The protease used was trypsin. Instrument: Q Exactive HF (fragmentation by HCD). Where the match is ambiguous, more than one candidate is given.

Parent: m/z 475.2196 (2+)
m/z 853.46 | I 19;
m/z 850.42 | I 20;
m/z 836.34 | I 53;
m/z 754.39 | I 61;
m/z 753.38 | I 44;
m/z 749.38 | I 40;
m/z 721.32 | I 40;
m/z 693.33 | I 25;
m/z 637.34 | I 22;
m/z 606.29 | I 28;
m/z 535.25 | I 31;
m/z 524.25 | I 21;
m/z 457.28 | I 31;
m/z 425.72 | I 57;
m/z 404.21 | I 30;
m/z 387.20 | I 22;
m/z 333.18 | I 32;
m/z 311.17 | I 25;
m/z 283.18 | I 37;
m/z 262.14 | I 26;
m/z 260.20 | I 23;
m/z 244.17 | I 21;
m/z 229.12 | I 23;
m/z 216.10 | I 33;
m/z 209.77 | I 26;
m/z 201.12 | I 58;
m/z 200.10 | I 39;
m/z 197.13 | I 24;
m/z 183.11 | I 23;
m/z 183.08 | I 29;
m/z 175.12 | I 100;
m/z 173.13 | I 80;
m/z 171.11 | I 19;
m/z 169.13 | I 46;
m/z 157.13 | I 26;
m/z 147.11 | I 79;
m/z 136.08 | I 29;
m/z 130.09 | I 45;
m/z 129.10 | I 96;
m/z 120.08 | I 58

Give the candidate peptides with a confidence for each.
#1 LDDAMAADK 99%

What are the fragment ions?
y1-H2O (129.10) | y1-NH3 (130.09) | y1 (147.11) | a2 (201.12) | b2 (229.12) | y2 (262.14) | y3 (333.18) | y4 (404.21) | y5 (535.25) | y6 (606.29) | y7 (721.32) | y8 (836.34)

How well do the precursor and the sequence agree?
With a calculated m/z of 475.2184, the error comes to +2.5 ppm.